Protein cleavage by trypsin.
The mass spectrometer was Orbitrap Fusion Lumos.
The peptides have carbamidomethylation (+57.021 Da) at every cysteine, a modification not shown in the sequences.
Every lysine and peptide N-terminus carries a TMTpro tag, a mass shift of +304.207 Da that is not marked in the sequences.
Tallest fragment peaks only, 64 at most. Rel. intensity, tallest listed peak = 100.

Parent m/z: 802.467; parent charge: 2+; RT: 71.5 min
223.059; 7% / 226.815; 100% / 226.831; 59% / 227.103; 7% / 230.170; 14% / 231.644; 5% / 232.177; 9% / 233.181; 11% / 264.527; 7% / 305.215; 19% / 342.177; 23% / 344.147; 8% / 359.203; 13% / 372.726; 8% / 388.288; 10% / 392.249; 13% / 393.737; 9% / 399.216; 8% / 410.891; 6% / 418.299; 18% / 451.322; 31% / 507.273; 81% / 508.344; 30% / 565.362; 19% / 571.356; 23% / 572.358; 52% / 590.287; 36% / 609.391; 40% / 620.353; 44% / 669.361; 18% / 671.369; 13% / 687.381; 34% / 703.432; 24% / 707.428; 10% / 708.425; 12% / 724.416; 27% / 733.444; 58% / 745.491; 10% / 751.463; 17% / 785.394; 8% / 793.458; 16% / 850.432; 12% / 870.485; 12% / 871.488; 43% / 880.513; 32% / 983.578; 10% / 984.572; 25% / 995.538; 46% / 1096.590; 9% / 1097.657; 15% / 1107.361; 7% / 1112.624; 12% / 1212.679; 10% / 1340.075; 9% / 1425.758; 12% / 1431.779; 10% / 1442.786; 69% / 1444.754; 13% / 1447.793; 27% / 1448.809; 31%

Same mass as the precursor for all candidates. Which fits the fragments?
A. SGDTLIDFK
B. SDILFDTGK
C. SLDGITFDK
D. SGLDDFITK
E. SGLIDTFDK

B, i.e. SDILFDTGK.

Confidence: 90%
Identified fragments:
tag ion: 305.22
b1: 392.25
y1: 451.32
b2: 507.27
y2: 508.34
y3: 609.39
b3: 620.35
y4: 724.42
b4: 733.44
precursor-H2O(2+): 793.46
y5: 871.49
b5: 880.51
y6: 984.57
b6: 995.54
b7: 1096.59
y7: 1097.66
y8: 1212.68
Apparently also in the isolation window: LTSTYLENPETVSVNK, charge 3, m/z 801.78; its peaks: y2 565.36, b4 707.43, y4 751.46, b6 983.58, b7 1112.62